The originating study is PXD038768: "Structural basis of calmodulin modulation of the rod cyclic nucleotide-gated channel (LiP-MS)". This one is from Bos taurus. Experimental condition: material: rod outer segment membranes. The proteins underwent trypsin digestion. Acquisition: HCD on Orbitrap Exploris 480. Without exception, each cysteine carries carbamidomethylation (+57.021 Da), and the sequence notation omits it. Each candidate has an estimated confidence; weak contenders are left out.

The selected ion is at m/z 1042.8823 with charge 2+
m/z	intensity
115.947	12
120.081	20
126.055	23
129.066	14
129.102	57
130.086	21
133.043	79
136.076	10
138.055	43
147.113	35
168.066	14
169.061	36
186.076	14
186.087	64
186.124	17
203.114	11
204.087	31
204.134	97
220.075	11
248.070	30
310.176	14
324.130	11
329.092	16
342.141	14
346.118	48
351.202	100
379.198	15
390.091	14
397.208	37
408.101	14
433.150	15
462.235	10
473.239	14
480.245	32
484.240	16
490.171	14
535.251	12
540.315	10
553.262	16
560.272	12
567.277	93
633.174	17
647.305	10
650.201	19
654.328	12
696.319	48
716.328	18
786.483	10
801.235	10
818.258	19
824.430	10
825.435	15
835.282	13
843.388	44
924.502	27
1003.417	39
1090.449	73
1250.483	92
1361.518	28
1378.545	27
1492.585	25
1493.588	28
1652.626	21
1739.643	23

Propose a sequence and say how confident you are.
{"GQCSCNQCSCFESEFGK": "very high"}

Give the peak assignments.
imm. F at 120.08, y1-H2O at 129.10, y1-NH3 at 130.09, imm. C(cam) at 133.04, y1 at 147.11, b2-NH3 at 169.06, b2 at 186.09, y2-H2O at 186.12, y2 at 204.13, internal CS-CO at 220.08, internal CS at 248.07, b3-NH3 at 329.09, b3 at 346.12, y3 at 351.20, internal CSC-H2O at 390.09, internal CSC at 408.10, b4 at 433.15, y4-H2O at 462.24, y4 at 480.25, internal SCNQ at 490.17, y5 at 567.28, y6 at 696.32, b7-NH3 at 818.26, b7 at 835.28, y7 at 843.39, y8 at 1003.42, y9 at 1090.45, y10 at 1250.48, y11-NH3 at 1361.52, y11 at 1378.55, y12 at 1492.59, y12+i at 1493.59, y13 at 1652.63, y14 at 1739.64

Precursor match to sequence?
Using the theoretical m/z of 1042.8819, one obtains an error of +0.4 ppm.